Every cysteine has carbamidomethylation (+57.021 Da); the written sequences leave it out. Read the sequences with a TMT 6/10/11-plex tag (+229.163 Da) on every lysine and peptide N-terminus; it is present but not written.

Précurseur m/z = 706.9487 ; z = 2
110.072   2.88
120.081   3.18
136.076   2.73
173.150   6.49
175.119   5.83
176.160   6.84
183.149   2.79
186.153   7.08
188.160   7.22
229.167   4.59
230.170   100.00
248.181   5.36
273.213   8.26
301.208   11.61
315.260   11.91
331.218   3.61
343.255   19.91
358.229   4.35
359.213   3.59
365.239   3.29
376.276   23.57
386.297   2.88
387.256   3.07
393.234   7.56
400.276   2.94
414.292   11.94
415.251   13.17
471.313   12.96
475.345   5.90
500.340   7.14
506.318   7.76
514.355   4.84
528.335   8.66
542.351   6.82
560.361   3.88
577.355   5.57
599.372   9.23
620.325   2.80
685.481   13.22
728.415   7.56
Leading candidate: ANLAEPLVK
Match probability: 99%
Calculated mass: 1411.8804 Da
Precursor mass error: +1.7 ppm
Share of listed intensity explained: 55%
Bonds covered: 7 of 8
Protein: Signal recognition particle subunit SRP72 (EMIHUDRAFT_109073, R1DUG0)
Location: 229-237
Organism: Emiliania huxleyi
Peak labels:
110.072   2.88 n/a
120.081   3.18 n/a
136.076   2.73 n/a
173.150   6.49 n/a
175.119   5.83 n/a
176.160   6.84 n/a
183.149   2.79 n/a
186.153   7.08 n/a
188.160   7.22 n/a
229.167   4.59 n/a
230.170   100.00 whole tag
248.181   5.36 n/a
273.213   8.26 a1
301.208   11.61 b1
315.260   11.91 n/a
331.218   3.61 n/a
343.255   19.91 n/a
358.229   4.35 n/a
359.213   3.59 n/a
365.239   3.29 n/a
376.276   23.57 y1
386.297   2.88 n/a
387.256   3.07 a2
393.234   7.56 n/a
400.276   2.94 n/a
414.292   11.94 n/a
415.251   13.17 b2
471.313   12.96 n/a
475.345   5.90 y2
500.340   7.14 a3
506.318   7.76 n/a
514.355   4.84 n/a
528.335   8.66 b3
542.351   6.82 n/a
560.361   3.88 n/a
577.355   5.57 n/a
599.372   9.23 b4
620.325   2.80 n/a
685.481   13.22 y4
728.415   7.56 b5

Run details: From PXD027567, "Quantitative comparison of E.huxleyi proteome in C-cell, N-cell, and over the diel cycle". Biological source: Emiliania huxleyi. Proteins were proteolysed with trypsin. Precursors were fragmented using HCD; instrument: Q Exactive HF.